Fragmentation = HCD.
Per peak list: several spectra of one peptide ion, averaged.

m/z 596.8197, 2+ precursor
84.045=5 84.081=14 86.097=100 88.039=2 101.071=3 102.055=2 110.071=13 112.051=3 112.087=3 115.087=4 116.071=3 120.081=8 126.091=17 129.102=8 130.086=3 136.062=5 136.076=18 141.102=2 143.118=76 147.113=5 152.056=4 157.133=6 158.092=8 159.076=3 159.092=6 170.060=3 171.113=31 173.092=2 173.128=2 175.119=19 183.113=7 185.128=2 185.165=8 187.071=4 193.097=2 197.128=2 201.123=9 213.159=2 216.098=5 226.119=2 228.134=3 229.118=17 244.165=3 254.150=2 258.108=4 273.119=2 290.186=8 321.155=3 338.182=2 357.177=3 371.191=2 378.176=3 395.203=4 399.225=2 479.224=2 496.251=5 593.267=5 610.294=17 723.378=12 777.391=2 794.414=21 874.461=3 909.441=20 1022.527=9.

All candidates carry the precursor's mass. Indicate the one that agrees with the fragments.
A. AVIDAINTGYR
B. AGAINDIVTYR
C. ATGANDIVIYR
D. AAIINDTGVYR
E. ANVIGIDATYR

Pick A, AVIDAINTGYR.

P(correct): 0.99
Peak annotations: 86.097 (immonium L/I); 143.118 (a2); 171.113 (b2); 794.414 (y7); 909.441 (y8); 175.119 (y1); 136.076 (immonium Y); 610.294 (y5); 229.118 (ID internal); 723.378 (y6); 201.123 (ID-CO internal); 1022.527 (y9); 185.165 (VI-CO internal); 158.092 (y1-NH3); 157.133 (AI-CO internal); 496.251 (y4); 593.267 (y5-NH3); 216.098 (NT internal); 395.203 (y3); 187.071 (DA internal); 321.155 (y2-NH3); 228.134 (IN internal); 378.176 (y3-NH3); 159.076 (TG internal); 112.087 (immonium R-NH3); 213.159 (VI internal); 185.128 (AI internal); 479.224 (y4-NH3); 273.119 (NTG internal); 777.391 (y7-NH3); 338.182 (y2); 399.225 (b4); 88.039 (immonium D)